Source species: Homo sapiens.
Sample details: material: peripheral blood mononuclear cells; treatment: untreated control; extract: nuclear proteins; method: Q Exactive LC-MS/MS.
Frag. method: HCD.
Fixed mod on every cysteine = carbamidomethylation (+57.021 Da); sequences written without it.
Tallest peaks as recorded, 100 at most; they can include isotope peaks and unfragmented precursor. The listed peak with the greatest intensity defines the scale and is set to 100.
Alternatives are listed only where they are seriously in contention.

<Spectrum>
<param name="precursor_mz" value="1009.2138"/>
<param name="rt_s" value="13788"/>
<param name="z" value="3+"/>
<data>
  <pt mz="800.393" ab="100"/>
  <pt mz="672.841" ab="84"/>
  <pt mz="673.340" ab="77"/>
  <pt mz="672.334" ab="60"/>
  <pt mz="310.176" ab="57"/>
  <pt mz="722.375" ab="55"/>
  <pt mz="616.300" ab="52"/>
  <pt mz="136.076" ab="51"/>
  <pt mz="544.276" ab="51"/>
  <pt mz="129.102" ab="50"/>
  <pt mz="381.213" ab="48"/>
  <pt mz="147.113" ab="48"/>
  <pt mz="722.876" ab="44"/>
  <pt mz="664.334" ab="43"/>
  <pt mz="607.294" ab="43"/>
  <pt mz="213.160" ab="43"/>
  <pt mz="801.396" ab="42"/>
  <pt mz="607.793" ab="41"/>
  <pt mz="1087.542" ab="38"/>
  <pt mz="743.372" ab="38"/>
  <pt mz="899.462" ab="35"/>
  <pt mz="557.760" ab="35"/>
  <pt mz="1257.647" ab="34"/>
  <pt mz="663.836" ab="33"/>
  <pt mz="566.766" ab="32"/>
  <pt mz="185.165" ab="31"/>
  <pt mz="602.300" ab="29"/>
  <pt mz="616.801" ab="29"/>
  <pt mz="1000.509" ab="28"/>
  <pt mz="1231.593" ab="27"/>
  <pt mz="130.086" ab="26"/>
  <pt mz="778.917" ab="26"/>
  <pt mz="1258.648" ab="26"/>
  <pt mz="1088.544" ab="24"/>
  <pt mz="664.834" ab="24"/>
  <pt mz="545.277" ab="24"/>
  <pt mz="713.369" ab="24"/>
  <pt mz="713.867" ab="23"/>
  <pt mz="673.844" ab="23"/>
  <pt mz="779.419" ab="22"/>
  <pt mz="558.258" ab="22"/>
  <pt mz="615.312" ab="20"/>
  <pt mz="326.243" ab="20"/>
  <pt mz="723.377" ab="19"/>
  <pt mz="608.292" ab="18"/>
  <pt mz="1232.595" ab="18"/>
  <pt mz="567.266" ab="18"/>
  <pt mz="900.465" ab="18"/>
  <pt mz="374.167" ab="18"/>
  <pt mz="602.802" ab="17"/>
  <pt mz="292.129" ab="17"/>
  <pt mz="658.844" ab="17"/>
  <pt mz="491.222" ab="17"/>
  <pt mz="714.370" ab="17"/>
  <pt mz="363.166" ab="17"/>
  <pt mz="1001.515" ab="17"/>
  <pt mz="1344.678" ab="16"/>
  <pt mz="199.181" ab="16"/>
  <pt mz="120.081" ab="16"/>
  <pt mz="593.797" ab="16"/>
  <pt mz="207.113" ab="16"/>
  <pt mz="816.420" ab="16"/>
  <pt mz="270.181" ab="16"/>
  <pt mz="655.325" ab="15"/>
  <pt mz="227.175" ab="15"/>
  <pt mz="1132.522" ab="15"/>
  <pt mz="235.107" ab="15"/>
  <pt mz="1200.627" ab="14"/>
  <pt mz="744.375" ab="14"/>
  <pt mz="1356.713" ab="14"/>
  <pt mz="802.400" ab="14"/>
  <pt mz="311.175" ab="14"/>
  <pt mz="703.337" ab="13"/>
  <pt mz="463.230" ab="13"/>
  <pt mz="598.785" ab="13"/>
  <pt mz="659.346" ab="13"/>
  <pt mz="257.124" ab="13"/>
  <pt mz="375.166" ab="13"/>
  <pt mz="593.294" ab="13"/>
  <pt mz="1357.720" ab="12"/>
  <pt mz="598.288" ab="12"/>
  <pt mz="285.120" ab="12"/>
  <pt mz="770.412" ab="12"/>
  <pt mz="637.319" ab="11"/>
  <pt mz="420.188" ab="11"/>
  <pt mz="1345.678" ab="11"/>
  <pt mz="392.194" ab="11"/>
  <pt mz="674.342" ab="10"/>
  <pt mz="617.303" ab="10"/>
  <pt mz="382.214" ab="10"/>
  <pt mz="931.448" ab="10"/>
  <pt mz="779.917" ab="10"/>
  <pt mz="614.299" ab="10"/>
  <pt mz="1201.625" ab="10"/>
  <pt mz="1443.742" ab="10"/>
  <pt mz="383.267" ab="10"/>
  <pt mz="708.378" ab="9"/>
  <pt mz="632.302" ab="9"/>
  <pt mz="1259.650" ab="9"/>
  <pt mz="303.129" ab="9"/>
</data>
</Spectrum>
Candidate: ASSGASGGKIDNSVLVLIVGLSTVGAGAYAYK - 0.99
Modified residues: none | Matched intensity: 89% | Bonds covered: 24 of 31 | Protein match: Apoptosis-inducing factor 1, mitochondrial (AIFM1, O95831) | Taxon: Homo sapiens | Precursor neutral mass: 3024.620 Da | Stretches of unproven order: A1-G4, S6-K9, N12-S13
Fragment matches:
* 800.393 = y8
* 672.841 = b15^2
* 673.340 = b15^2 13C
* 672.334 = y6
* 310.176 = y2
* 722.375 = b16^2
* 616.300 = b14^2
* 136.076 = imm(Y)
* 544.276 = y4
* 129.102 = y1-18
* 381.213 = y3
* 147.113 = y1
* 722.876 = b16^2 13C
* 664.334 = b15-17^2
* 607.294 = b14-18^2
* 213.160 = int VL
* 801.396 = y8 13C
* 607.793 = b14-18^2 13C
* 1087.542 = y11
* 743.372 = y7
* 899.462 = y9
* 557.760 = b13-18^2
* 1257.647 = y13
* 663.836 = b15-18^2
* 566.766 = b13^2
* 185.165 = int VL-28
* 616.801 = b14^2 13C
* 1000.509 = y10
* 1231.593 = b14
* 130.086 = y1-17
* 778.917 = b17^2
* 1258.648 = y13 13C
* 1088.544 = y11 13C
* 664.834 = b15-17^2 13C
* 545.277 = y4 13C
* 713.369 = b16-18^2
* 713.867 = b16-18^2 13C
* 673.844 = b15^2 13C2
* 779.419 = b17^2 13C
* 558.258 = b13-18^2 13C
* 615.312 = y5
* 326.243 = int LVL
* 723.377 = b16^2 13C2
* 608.292 = b14-18^2 13C2
* 1232.595 = b14 13C
* 567.266 = b13^2 13C
* 900.465 = y9 13C
* 374.167 = b5
* 292.129 = int GAY
* 714.370 = b16-18^2 13C2
* 363.166 = int AGAY
* 1001.515 = y10 13C
* 1344.678 = b15
* 199.181 = int LI-28
* 207.113 = int AY-28
* 816.420 = b10
* 270.181 = int IVG
* 227.175 = int LI
* 1132.522 = b13
* 235.107 = int AY
* 1200.627 = y12
* 744.375 = y7 13C
* 1356.713 = y14
* 802.400 = y8 13C2
* 703.337 = b9
* 257.124 = int GAGA
* 1357.720 = y14 13C
* 598.288 = y5-17
* 285.120 = b4-18
* 1345.678 = b15 13C
* 674.342 = b15^2 13C3
* 617.303 = b14^2 13C2
* 382.214 = y3 13C
* 931.448 = b11
* 779.917 = b17^2 13C2
* 1201.625 = y12 13C
* 1443.742 = b16
* 383.267 = int LIVG
* 1259.650 = y13 13C2
* 303.129 = b4